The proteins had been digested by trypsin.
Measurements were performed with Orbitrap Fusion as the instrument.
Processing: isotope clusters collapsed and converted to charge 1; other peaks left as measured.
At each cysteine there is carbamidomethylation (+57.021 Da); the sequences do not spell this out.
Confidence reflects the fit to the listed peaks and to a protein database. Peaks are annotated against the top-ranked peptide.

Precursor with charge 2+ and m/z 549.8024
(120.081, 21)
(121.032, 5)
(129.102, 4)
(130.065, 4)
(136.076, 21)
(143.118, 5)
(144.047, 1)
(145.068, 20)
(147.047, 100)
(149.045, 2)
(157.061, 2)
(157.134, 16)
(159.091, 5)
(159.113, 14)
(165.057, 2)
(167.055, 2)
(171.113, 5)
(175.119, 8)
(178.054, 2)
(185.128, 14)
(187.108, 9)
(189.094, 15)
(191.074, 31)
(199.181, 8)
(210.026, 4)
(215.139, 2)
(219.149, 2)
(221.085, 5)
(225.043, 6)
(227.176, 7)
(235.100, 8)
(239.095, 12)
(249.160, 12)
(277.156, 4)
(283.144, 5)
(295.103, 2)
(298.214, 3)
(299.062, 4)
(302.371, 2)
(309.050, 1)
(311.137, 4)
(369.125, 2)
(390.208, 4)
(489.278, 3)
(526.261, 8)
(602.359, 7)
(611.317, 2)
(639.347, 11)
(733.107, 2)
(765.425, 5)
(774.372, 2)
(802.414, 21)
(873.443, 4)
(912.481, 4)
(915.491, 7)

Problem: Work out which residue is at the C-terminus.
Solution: Arginine [R].

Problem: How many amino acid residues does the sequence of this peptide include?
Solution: 10 residues in total.

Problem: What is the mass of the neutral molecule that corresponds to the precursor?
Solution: 1097.590 Da = 2 × (m/z − 1.00728).

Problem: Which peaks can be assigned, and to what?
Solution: 175.12 is y1 | 390.21 is y4 | 489.28 is y5 | 602.36 is y6 | 765.43 is y7 | 912.48 is y8 | 187.11 is b2 | 159.11 is a2 | 120.08 is Imm-F | 136.08 is Imm-Y

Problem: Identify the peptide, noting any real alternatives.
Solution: SVFYLVGSAR, 0.99

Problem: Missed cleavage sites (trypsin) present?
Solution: None were missed.